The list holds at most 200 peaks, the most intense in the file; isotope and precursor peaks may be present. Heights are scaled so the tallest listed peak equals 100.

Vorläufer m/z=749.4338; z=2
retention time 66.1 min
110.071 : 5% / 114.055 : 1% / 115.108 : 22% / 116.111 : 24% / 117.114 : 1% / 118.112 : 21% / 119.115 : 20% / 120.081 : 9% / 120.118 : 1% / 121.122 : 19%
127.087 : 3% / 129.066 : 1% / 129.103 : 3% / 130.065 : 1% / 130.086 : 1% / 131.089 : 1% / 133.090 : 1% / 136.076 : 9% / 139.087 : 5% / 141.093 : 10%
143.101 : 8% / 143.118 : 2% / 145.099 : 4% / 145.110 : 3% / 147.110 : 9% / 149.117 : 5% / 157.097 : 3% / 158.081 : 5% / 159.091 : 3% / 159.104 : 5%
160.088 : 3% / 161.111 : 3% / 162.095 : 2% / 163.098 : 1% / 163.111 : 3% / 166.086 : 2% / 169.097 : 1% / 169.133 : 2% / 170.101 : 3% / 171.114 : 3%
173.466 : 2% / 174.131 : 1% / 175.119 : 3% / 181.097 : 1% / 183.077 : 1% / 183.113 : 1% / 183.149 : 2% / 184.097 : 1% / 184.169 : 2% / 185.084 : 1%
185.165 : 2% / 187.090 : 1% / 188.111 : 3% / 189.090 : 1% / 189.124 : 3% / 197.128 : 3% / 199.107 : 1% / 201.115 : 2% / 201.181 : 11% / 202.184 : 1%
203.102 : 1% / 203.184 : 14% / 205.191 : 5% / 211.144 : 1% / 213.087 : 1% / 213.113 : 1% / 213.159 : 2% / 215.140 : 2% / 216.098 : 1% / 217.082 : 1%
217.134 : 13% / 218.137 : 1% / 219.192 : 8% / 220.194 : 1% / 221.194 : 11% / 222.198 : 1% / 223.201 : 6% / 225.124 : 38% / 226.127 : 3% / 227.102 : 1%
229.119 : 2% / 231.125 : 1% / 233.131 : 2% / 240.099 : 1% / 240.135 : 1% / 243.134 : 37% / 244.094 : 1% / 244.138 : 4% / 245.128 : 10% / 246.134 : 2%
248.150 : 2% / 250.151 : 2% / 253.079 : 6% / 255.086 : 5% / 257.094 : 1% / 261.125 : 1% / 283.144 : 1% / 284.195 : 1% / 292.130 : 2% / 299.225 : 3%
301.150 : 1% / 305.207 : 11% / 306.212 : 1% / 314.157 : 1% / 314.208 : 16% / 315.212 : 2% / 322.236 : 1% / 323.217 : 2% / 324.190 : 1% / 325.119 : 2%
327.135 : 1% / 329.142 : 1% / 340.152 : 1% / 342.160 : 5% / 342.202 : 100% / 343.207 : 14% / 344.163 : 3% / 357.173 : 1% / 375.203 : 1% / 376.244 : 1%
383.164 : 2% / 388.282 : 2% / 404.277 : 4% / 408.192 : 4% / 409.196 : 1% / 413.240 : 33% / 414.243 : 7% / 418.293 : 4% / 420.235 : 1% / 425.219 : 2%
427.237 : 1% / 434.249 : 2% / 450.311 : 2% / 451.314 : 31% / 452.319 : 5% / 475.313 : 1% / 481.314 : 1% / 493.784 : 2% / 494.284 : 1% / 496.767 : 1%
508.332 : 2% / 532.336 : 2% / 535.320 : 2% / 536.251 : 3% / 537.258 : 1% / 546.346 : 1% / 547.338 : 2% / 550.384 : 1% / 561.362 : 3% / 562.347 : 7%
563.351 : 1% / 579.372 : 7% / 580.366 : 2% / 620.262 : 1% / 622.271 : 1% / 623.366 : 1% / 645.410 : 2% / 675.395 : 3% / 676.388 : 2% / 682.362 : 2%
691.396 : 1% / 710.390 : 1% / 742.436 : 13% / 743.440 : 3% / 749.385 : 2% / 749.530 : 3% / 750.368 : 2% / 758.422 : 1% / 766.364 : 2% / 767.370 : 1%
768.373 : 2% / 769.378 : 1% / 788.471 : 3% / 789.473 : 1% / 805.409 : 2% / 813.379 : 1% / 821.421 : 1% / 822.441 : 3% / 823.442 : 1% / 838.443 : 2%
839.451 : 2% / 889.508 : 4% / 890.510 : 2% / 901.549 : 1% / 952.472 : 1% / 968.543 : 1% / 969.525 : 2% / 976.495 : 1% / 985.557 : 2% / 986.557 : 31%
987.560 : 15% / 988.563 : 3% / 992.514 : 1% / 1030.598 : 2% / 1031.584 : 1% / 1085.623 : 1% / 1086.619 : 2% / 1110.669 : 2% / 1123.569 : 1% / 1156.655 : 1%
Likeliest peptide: [+42.0106]-SLVAVPFYQK[+304.2054] [almost certain]
Mods: acetylation on the N-terminus and an iTRAQ 8-plex tag on K10; Chemical formula: C65[13C]7H112N15[15N]O18; Calculated monoisotopic mass: 1496.8546 Da; Precursor error: -1.0 ppm; Explained intensity: 62%; Residues whose order the peaks leave open: S1-L2
Explained peaks: 451.314 is y1 | 579.372 is y2 | 742.436 is y3 | 889.508 is y4 | 986.557 is y5 | 493.784 is y5++ | 1085.623 is y6 | 1156.655 is y7 | 243.134 is b2 | 342.202 is b3 | 413.240 is b4 | 561.362 is y2-H2O | 562.347 is y2-NH3 | 969.525 is y5-NH3 | 676.388 is y9-NH3++ | 225.124 is b2-H2O | 324.190 is b3-H2O | 215.140 is a2 | 314.208 is a3 | 143.118 is int VA-CO | 169.133 is int VP-CO | 171.114 is int VA | 185.165 is int LV-CO | 197.128 is int VP | 213.159 is int LV | 217.134 is int PF-CO | 245.128 is int PF | 284.195 is int LVA | 292.130 is int YQ | 408.192 is int PFY | 536.251 is int PFYQ | 136.076 is imm. Y | 115.108 is tag reporter | 116.111 is tag reporter | 117.114 is tag reporter | 118.112 is tag reporter | 119.115 is tag reporter | 120.118 is tag reporter | 121.122 is tag reporter | 218.137 is int PF-CO 13C | 226.127 is b2-H2O 13C | 244.138 is b2 13C | 246.134 is int PF 13C | 315.212 is a3 13C | 343.207 is b3 13C | 409.196 is int PFY 13C | 414.243 is b4 13C | 452.319 is y1 13C | 494.284 is y5++ 13C | 537.258 is int PFYQ 13C | 563.351 is y2-NH3 13C | 743.440 is y3 13C | 890.510 is y4 13C | 987.560 is y5 13C | 988.563 is y5 13C2 | 1086.619 is y6 13C

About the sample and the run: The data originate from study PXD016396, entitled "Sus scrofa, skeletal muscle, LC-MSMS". Source species: Sus scrofa domesticus. Experimental condition: run type: fraction series; strain: Duroc x Landrace x Large White crossbred; material: longissimus dorsi skeletal muscle; multiplexed diets: control (1.31% lysine), lysine deficiency (0.83% lysine), lysine rescue, pooled reference; fraction: 10. Proteins were digested with trypsin. Spectra were recorded on Orbitrap Fusion using HCD fragmentation.